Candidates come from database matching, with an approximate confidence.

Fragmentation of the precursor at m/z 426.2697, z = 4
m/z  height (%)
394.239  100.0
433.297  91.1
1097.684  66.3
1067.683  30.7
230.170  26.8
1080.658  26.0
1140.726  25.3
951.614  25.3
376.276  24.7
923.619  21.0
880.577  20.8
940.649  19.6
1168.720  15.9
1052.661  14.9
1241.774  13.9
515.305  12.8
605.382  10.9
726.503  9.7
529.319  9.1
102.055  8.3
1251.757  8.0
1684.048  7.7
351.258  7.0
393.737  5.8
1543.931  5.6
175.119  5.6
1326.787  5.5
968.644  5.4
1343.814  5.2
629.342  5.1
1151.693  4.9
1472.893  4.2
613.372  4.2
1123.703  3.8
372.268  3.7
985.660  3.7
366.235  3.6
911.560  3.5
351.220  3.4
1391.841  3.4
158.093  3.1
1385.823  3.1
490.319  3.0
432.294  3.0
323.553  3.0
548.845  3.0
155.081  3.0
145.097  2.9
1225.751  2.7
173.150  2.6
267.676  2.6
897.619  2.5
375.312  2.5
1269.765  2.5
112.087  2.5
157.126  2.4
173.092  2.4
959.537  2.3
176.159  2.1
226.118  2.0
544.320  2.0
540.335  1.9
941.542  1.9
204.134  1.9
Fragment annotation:
y1: 376.276
y2: 433.297
y3^2+: 267.676
y4: 605.382
y8: 959.537
b2^2+: 372.268
b5: 968.644
b5^3+: 323.553
b6: 1097.684
b7: 1168.720
b8: 1269.765
b9: 1326.787
b2-17: 726.503
b4-17: 880.577
b5-17: 951.614
b6-17: 1080.658
b6-18^2+: 540.335
b7-17: 1151.693
b8-18: 1251.757
a5: 940.649
a7: 1140.726
a8: 1241.774
int AT-28: 145.097
int PG: 155.081
int AT: 173.092
int PGA: 226.118
imm. E: 102.055
imm. R-17: 112.087
cleaved tag: 230.170
Candidate sequences: {"[TMT6plex]-K[TMT6plex]RPGAEATGK[TMT6plex]": "99%"}
Theoretical neutral mass: 1701.0506 Da | Share of listed intensity explained: 60% | Bond coverage: 6 of 9 | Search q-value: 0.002 | Protein: Ephrin type-B receptor 4 (EPHB4, P54760) | Protein positions: 149-158 | Order not shown by the fragments: K1-R2, P3-A5

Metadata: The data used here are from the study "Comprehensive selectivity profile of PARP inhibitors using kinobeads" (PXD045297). The sample was taken from Homo sapiens. Lysate mix (HEK293, K-562, placenta, HepG2) incubated with kinobeads and inhibitor dose series (30 uM start, 5-fold dilution); TMT labelled, no offline fractionation, Orbitrap LC-MS/MS. Sample details: material: lysate mix of HEK293, K-562, HepG2 cells and placenta; method: kinobeads pull-down, TMT labelled. enzyme=trypsin.